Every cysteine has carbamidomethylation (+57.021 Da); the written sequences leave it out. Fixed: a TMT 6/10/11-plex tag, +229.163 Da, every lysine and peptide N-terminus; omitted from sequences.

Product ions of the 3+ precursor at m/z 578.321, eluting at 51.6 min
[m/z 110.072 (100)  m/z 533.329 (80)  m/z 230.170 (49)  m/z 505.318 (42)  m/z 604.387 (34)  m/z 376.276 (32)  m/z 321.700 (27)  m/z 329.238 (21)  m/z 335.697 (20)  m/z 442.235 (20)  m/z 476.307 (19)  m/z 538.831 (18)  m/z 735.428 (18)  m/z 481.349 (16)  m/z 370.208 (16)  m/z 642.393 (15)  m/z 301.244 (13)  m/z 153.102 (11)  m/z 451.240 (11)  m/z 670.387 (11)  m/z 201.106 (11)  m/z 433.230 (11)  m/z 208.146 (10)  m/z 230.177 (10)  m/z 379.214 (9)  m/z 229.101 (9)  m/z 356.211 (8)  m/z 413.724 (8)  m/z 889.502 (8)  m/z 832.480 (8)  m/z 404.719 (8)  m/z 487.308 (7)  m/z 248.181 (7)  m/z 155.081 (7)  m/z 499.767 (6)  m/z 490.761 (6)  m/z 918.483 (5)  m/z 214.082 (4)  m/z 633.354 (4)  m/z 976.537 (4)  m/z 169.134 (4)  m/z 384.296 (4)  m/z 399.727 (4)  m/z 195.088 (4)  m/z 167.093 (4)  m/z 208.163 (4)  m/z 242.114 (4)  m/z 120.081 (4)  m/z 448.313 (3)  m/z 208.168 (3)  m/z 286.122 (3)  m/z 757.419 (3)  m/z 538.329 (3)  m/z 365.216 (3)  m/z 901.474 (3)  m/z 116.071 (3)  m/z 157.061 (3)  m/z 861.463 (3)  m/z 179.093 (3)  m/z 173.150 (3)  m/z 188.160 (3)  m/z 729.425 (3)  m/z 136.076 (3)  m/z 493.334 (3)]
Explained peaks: 110.072 imm. H; 533.329 b3; 230.170 tag ion; 505.318 y2; 604.387 y3; 376.276 y1; 329.238 b1; 335.697 b4++; 442.235 b7-H2O++; 476.307 b2; 735.428 y4; 370.208 b5-H2O++; 642.393 a4; 301.244 a1; 451.240 b7++; 670.387 b4; 201.106 int(PM-CO); 379.214 b5++; 229.101 int(PM); 413.724 b6-H2O++; 889.502 y6; 832.480 y5; 487.308 y2-H2O; 155.081 int(GP); 499.767 b8++; 490.761 b8-H2O++; 976.537 y7; 195.088 int(GH); 167.093 int(GH-CO); 242.114 int(SGP); 120.081 imm. F; 448.313 a2; 286.122 int(GPM); 757.419 b5; 901.474 b7; 729.425 a5
Sequences that fit:
* VFGHSSGPMVEK - 99%
Modified residues: only the fixed ones
Share of listed intensity explained: 77%
Bond coverage: 11 of 11
From protein: FUN14 domain-containing protein 1 (FUNDC1, Q8IVP5)
Residues: 36-47
Organism: Homo sapiens
Neutral mass: 1731.941 Da
Order not fixed by the main ion series: none

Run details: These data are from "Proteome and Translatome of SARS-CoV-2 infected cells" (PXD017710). In terms of species, the sample is from Homo sapiens. Peptides were produced with trypsin as the protease. Fragment spectra were generated by HCD and measured on Q Exactive HF.